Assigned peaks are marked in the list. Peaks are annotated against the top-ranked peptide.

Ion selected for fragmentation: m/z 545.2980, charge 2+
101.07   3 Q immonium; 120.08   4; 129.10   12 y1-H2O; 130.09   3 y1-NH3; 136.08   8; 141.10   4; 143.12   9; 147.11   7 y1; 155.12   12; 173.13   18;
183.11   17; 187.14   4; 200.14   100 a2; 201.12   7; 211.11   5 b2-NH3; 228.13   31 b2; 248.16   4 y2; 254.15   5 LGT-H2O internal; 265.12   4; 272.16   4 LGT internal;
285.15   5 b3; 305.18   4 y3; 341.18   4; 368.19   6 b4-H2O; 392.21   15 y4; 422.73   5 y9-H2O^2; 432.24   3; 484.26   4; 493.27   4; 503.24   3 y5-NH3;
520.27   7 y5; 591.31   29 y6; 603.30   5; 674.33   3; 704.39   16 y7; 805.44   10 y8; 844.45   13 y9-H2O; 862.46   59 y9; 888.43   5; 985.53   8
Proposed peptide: NLGTIAQSGTK (confidence 99%)
Monoisotopic mass: 1088.5826 Da
Precursor mass error: -1.0 ppm
Matched intensity: 74%
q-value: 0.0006
Protein match: Endoplasmin homolog (grp94, Q9NKX1)
Organism: Dictyostelium discoideum
Measured neutral mass: 1088.581 Da
Stretches of unproven order: N1-L2

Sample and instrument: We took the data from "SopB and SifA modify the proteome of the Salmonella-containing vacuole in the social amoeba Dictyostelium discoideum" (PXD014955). Species in the dataset: Dictyostelium discoideum and Salmonella enterica subsp. enterica serovar Typhimurium str. 14028S. Conditions of this sample: fraction: gel slice 4. Proteolysis was carried out with trypsin. These are HCD spectra acquired on Q Exactive.